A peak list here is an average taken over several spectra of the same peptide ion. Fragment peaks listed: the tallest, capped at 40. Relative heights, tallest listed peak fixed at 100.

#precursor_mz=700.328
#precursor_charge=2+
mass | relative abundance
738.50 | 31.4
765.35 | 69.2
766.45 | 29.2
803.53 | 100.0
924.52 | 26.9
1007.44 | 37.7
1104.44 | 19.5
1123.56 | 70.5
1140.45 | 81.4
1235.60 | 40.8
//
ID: ESHDQWIEDIK
Posterior probability: 60%
Alternative assignments: something unlisted - 40%
Fragment matches: 803.53: y6 | 1140.45: b9 | 765.35: b6-H2O | 1007.44: b8-H2O | 1235.60: b10-H2O | 766.45: b6-H2O+i

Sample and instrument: Sample origin: Plasmodium falciparum. Fragmentation was done with CID. The fragment scans are low resolution (about ±0.5 m/z).